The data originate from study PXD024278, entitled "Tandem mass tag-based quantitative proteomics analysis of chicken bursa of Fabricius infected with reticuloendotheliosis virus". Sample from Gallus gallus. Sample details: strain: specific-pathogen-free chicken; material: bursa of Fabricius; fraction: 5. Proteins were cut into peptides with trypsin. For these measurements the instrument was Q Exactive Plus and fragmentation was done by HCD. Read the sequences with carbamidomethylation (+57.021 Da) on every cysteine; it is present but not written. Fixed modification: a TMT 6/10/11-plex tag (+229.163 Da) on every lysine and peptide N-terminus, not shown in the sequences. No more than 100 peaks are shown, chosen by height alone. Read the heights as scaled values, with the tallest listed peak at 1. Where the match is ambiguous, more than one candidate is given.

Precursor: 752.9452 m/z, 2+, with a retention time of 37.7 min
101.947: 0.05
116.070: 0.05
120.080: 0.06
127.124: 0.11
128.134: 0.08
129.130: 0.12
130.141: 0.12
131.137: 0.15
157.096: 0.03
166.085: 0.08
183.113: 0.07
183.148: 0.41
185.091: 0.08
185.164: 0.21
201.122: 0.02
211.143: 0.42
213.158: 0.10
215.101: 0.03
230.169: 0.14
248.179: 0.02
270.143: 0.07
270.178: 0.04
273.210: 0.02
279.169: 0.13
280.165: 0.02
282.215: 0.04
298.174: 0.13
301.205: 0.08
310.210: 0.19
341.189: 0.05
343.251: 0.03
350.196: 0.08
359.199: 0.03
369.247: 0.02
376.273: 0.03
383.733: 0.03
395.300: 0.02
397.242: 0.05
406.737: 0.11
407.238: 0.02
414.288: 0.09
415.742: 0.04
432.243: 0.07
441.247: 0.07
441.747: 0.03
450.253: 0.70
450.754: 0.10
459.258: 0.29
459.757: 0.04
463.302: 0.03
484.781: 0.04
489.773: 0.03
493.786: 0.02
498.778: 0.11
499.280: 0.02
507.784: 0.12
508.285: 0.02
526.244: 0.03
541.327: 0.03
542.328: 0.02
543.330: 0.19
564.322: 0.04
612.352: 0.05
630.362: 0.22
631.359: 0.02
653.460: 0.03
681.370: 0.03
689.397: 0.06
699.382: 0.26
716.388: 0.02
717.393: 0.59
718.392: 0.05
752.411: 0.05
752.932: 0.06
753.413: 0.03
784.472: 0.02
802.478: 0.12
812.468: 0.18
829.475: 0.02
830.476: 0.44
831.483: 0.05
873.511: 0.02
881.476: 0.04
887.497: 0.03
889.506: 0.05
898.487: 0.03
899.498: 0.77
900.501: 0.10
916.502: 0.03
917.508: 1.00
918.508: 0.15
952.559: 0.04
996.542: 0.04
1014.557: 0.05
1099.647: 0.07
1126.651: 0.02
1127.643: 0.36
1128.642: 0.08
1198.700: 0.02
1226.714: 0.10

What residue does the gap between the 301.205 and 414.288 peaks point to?
Observed 113.083, residue mass 113.084, matched to leucine or isoleucine (L/I).

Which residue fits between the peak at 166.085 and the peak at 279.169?
The separation is 113.084, consistent with leucine or isoleucine (L/I) at residue mass 113.084.

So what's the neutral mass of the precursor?
1503.876 Da, the result of (m/z minus 1.00728) times 2.

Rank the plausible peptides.
ALESSISPIVIF [confident, 99%]

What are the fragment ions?
120.080: imm. F | 127.124: reporter | 128.134: reporter | 129.130: reporter | 130.141: reporter | 131.137: reporter | 157.096: SP-CO internal | 166.085: y1 | 183.113: SI-H2O internal | 183.148: PI-CO internal | 185.091: SP internal | 185.164: IV-CO internal | 201.122: SI internal | 211.143: PI internal | 213.158: IV internal | 230.169: tag ion | 273.210: a1 | 279.169: y2 | 280.165: ISP-H2O internal | 298.174: ISP internal | 301.205: b1 | 310.210: PIV internal | 397.242: SPIV internal | 414.288: b2 | 543.330: b3 | 612.352: b4-H2O | 630.362: b4 | 689.397: a5 | 699.382: b5-H2O | 717.393: b5 | 718.392: b5 13C | 802.478: a6 | 812.468: b6-H2O | 830.476: b6 | 831.483: b6 13C | 899.498: b7-H2O | 900.501: b7-H2O 13C | 917.508: b7 | 918.508: b7 13C | 996.542: b8-H2O | 1014.557: b8 | 1099.647: a9 | 1127.643: b9 | 1128.642: b9 13C | 1226.714: b10

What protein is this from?
RuvB-like helicase (RUVBL1, A0A8V1AE58), residues 318 to 329 (shared; other genes: 1).